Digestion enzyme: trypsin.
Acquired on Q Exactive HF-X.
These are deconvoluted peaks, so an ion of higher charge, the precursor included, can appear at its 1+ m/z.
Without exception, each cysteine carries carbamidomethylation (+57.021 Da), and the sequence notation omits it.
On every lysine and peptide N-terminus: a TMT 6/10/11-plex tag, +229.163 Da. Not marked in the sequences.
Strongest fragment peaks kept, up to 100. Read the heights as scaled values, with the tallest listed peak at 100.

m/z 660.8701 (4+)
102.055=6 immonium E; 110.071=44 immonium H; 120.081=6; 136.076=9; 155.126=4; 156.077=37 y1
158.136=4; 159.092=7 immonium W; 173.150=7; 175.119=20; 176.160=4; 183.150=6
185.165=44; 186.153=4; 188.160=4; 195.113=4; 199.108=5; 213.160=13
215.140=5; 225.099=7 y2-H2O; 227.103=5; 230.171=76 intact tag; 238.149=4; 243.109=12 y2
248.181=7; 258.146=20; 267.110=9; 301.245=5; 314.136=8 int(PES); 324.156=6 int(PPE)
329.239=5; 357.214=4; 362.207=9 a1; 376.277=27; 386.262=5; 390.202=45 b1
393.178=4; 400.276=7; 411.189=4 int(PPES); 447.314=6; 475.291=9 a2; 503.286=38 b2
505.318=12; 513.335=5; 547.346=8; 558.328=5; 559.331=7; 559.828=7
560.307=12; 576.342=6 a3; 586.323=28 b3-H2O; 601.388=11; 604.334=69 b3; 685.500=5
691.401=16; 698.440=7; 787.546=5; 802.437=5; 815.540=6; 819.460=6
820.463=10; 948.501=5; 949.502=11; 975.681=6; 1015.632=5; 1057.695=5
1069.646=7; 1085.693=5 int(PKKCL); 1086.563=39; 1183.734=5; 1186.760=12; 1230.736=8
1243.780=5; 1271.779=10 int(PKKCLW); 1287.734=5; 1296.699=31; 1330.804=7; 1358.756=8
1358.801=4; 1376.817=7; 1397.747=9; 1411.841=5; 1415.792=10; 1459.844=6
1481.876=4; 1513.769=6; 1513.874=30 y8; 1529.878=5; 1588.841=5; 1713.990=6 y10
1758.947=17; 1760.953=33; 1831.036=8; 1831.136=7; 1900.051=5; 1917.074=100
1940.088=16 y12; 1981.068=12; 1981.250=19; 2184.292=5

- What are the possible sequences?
  1) CLTPPESIPKKCLWSH, confident

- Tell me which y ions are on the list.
  y1, y2, y8, y10 and y12.